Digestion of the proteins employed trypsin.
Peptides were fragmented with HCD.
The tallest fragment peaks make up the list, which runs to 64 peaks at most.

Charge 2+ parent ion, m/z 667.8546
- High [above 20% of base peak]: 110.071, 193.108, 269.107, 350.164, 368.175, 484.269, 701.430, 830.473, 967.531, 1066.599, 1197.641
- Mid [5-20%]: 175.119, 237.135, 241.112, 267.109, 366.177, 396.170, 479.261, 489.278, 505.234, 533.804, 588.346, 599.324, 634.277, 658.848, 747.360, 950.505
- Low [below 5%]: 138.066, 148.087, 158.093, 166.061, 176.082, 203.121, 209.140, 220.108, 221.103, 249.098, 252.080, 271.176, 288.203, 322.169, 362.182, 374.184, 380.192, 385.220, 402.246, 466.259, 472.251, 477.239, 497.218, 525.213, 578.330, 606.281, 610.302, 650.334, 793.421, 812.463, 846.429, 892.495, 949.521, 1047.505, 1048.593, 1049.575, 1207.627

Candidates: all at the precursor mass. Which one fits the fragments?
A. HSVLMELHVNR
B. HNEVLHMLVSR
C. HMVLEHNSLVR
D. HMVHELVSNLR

The peptide is HMVHELVSNLR (D). Ion types: b and y; matched: 3 for A, 3 for B, 13 for C and 21 for D.

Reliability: very strong
Peaks accounted for: 110.071 -> Imm-H, 158.093 -> y1-NH3, 175.119 -> y1, 209.140 -> int(VH-CO), 237.135 -> int(VH), 241.112 -> a2, 249.098 -> int(HE-H2O), 267.109 -> int(HE), 269.107 -> b2, 271.176 -> y2-NH3, 288.203 -> y2, 350.164 -> b3-H2O, 362.182 -> int(HEL-H2O), 366.177 -> int(VHE), 368.175 -> b3, 374.184 -> b6^2+, 380.192 -> int(HEL), 385.220 -> y3-NH3, 402.246 -> y3, 472.251 -> y4-NH3, 477.239 -> a4, 479.261 -> int(VHEL), 484.269 -> y8^2+, 489.278 -> y4, 497.218 -> int(MVHE), 505.234 -> b4, 533.804 -> y9^2+, 588.346 -> y5, 599.324 -> y10^2+, 606.281 -> a5, 634.277 -> b5, 658.848 -> parent-H2O^2+, 701.430 -> y6, 747.360 -> b6, 812.463 -> y7-H2O, 830.473 -> y7, 846.429 -> b7, 949.521 -> y8-H2O, 950.505 -> y8-NH3, 967.531 -> y8, 1047.505 -> b9, 1048.593 -> y9-H2O, 1049.575 -> y9-NH3, 1066.599 -> y9, 1197.641 -> y10